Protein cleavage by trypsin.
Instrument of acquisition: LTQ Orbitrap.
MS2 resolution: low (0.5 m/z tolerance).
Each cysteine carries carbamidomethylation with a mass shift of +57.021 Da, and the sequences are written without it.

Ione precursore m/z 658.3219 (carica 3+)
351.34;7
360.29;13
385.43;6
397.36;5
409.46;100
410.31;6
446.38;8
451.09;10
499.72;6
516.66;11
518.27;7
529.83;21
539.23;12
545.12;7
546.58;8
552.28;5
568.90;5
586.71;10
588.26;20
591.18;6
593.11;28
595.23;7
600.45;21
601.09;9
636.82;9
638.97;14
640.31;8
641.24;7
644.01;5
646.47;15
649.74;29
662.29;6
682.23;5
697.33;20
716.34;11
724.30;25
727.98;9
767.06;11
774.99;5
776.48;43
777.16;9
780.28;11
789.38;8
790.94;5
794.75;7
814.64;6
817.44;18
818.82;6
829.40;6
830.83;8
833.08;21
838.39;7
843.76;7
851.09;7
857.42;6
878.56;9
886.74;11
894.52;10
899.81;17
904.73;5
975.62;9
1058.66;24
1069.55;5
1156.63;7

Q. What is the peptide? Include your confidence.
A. IPLPPSAIDAT[+79.9663]PPAS[+79.9663]PLR
Estimated probability: 98%
Other contenders: none in contention

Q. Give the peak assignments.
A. 385.43 (y3), 409.46 (y7++), 499.72 (y8++), 518.27 (b5), 529.83 (b11-H3PO4++), 552.28 (y4), 593.11 (y10++), 600.45 (y11-H3PO4++), 649.74 (y11++), 662.29 (b14-H3PO4++), 777.16 (y14++), 789.38 (b8), 817.44 (y7), 833.08 (y16-H3PO4++), 851.09 (b17-H3PO4++), 899.81 (b17++), 975.62 (b10), 1058.66 (b11-H3PO4), 1069.55 (y9), 1156.63 (b11)

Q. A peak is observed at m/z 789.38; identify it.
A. The signal at m/z 789.38 is annotated b8: the first 8 residues (IPLPPSAI), charge 1+.

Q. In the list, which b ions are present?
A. b5, b8, b10, b11 and b17.